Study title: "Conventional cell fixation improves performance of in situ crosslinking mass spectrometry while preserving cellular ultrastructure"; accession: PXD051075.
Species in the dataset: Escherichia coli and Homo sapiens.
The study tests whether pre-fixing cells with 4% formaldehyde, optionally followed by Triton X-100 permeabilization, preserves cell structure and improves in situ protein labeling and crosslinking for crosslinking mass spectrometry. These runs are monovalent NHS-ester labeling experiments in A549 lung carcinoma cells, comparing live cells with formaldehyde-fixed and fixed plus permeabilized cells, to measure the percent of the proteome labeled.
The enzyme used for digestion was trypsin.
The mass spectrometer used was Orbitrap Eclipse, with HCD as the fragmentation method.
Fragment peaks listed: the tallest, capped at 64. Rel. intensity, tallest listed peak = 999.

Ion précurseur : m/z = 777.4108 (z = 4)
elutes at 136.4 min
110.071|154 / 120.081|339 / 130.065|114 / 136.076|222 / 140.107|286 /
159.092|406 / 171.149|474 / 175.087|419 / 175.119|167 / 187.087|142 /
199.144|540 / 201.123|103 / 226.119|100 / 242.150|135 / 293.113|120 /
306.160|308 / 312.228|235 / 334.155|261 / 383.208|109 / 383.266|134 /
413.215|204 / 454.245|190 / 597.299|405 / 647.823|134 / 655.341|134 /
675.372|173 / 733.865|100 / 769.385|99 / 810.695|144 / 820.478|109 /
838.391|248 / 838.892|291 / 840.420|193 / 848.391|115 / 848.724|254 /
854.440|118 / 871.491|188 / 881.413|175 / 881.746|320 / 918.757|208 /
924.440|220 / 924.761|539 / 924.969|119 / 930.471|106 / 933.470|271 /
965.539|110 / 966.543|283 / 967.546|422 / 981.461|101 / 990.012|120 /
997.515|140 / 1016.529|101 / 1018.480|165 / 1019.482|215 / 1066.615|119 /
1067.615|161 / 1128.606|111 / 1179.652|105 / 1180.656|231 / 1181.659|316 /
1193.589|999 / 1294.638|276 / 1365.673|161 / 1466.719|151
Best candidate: VVLAYEPVWAIGTGK(+56.03)TATPQQAQEVHEK
Confidence in the match: fairly confident
Other candidates: -
PTMs: propionylation on K15; Formula: C141H220N36O43; Monoisotopic mass: 3105.6135 Da; Matched intensity: 47%; Stretches of unproven order: Y5-E6, P7-V8, W9-A10, G12-T13, G14-K15, P19-Q21, Q23-V25, H26-K28
What each peak is:
413.215	y3
769.385	y6
840.420	y7
1193.589	y10
597.299	y10++
1294.638	y11
647.823	y11++
1365.673	y12
1466.719	y13
733.865	y13++
854.440	y15++
933.470	y17++
990.012	y18++
199.144	b2
312.228	b3
383.266	b4
675.372	b6
871.491	b8
1128.606	b10
1016.529	y19-H2O++
171.149	a2
226.119	PQ internal
242.150	GK(+56.03) internal
293.113	YE internal
383.208	PVW internal
454.245	PVWA internal
110.071	Imm-H
136.076	Imm-Y
159.092	Imm-W